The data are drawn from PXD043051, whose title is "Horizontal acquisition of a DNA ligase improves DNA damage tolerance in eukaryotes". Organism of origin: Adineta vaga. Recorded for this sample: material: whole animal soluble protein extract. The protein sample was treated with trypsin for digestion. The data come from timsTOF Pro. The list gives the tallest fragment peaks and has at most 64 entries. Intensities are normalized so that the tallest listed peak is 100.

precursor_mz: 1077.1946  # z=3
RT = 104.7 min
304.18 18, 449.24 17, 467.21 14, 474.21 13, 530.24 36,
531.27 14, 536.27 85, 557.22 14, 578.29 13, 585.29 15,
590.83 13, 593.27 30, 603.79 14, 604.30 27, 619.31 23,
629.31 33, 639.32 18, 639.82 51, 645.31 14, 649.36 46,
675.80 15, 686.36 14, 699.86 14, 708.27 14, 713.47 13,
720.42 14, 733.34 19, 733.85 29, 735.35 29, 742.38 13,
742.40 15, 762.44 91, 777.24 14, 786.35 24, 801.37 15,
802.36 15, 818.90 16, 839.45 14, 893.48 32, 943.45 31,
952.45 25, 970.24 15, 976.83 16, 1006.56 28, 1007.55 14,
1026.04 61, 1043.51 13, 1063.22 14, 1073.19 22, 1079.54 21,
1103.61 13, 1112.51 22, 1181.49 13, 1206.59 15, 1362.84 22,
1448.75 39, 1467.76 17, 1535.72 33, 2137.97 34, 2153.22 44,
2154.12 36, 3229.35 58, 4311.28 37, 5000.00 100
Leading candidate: IAC(+57.02)ANVLSDVYAMGAVEVDNMLMLLSTSNK 0.90
Formula: C137H229N35O46S4 | Calculated mass: 3228.5539 Da | Error: +2.5 ppm | Bond coverage: 11 of 29
Peak assignments: 449.24: y4, 474.21: DNML internal, 530.24: b5, 536.27: y5, 629.31: b6, 649.36: y6, 742.40: b7, 762.44: y7, 893.48: y8, 1006.56: y9, 1043.51: b10, 1206.59: b11